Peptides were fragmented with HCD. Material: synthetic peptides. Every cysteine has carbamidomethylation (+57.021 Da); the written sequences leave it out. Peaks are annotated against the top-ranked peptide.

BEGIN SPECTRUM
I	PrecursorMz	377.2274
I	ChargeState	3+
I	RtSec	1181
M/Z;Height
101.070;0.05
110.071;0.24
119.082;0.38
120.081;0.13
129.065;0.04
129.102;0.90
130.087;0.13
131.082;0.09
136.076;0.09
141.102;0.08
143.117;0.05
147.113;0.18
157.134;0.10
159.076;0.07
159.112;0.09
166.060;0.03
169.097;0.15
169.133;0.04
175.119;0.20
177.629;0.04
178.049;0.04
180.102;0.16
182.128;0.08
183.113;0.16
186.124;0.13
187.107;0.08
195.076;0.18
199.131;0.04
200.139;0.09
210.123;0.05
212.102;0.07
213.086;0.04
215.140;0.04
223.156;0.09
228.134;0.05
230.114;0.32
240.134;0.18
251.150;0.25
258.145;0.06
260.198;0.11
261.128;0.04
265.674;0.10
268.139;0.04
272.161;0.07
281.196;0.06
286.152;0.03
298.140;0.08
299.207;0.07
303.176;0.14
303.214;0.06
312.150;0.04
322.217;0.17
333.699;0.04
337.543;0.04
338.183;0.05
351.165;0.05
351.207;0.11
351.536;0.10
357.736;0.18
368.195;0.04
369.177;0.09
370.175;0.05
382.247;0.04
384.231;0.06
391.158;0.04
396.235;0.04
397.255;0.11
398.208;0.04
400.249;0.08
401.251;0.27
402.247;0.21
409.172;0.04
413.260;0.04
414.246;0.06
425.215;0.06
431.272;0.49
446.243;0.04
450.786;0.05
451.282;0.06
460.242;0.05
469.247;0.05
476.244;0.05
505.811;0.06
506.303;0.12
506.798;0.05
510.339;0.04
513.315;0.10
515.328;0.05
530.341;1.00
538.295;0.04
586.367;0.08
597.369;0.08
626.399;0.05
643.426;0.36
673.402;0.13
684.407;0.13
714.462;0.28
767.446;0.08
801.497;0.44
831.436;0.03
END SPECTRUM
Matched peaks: 147.113 y1, 303.214 y2, 431.272 y3, 530.341 y4, 265.674 y4^2+, 643.426 y5, 322.217 y5^2+, 714.462 y6, 357.736 y6^2+, 801.497 y7, 401.251 y7^2+, 450.786 y8^2+, 230.114 b2, 129.102 y1-H2O, 130.087 y1-NH3, 413.260 y3-H2O, 414.246 y3-NH3, 513.315 y4-NH3, 626.399 y5-NH3, 505.811 y9-H2O^2+, 506.303 y9-NH3^2+, 212.102 b2-H2O, 213.086 b2-NH3, 398.208 b4-H2O, 240.134 internal VSA-H2O, 258.145 internal VSA, 272.161 internal SAI, 101.070 Imm-Q
Top hit: TQVSAIVQRK
Certainty: 99%
Could also be: nothing close
Mods: none
Calculated mass: 1128.6615 Da
Precursor error: -1.0 ppm
Neutral mass: 1128.660 Da